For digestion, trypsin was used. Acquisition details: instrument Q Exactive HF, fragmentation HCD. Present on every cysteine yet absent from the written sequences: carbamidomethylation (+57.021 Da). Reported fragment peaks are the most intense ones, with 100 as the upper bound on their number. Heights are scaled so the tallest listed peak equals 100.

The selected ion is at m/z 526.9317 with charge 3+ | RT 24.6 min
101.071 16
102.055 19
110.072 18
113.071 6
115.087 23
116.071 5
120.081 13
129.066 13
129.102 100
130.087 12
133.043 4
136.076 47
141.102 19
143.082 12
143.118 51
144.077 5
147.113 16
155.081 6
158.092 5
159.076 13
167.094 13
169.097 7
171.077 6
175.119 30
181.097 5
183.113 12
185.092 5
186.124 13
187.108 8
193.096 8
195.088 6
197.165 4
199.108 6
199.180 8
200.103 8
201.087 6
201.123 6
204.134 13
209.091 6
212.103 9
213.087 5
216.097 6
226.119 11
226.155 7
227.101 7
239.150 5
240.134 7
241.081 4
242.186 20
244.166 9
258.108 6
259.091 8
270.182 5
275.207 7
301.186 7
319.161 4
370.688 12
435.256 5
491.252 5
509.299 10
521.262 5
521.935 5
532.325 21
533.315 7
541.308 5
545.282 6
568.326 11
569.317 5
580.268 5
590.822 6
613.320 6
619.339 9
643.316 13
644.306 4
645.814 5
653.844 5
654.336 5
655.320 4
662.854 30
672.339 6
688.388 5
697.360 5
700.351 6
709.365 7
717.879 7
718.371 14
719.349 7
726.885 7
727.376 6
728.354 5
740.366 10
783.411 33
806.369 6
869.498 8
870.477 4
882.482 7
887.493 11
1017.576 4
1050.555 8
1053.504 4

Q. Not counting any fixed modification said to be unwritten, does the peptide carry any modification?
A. None.

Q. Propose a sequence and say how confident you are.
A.
1) AAGAEEYAQQDAVKK (confidence 99%)

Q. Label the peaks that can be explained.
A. 147.113 y1, 275.207 y2, 887.493 y8, 1050.555 y9, 143.082 b2, 200.103 b3, 129.102 y1-18, 130.087 y1-17, 645.814 y11-18^2, 115.087 a2, 101.071 immonium Q, 102.055 immonium E, 136.076 immonium Y

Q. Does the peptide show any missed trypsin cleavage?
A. 1 left uncut: after K14.